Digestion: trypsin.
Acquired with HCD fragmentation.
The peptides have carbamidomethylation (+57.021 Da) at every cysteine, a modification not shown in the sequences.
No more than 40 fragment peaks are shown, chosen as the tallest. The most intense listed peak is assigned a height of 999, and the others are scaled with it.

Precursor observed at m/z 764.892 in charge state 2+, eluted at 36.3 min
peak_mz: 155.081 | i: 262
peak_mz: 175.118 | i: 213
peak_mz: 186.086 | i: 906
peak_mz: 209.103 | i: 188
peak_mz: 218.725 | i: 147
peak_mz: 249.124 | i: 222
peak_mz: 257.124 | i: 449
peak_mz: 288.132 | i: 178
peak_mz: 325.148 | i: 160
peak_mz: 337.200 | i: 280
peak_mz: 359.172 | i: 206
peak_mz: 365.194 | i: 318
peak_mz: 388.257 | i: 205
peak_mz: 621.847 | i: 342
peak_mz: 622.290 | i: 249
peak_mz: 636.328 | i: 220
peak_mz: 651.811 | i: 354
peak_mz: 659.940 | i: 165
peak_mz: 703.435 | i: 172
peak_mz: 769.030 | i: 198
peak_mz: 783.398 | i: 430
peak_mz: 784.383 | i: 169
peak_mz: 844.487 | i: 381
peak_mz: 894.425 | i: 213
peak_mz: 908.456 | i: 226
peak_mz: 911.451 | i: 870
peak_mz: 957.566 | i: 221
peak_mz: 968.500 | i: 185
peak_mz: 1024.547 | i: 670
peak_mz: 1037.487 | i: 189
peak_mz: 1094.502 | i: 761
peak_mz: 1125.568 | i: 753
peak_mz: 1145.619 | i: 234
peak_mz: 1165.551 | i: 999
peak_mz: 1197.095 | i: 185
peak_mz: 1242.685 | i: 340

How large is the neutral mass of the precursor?
1527.769 Da, obtained as 2 × (m/z − 1.00728).

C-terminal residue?
Arginine, R.

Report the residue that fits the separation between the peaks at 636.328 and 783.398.
The gap equals 147.070 and corresponds to phenylalanine (F), which has a residue mass of 147.068.

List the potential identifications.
{"ANAFTIQFSSSLSR": "99%"}

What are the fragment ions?
175.118 -> y1 +R; 636.328 -> y6; 783.398 -> y7 +F; 911.451 -> y8 +Q; 1024.547 -> y9 +I; 1125.568 -> y10 +T; 186.086 -> b2 +AN; 257.124 -> b3 +A; 894.425 -> y8-17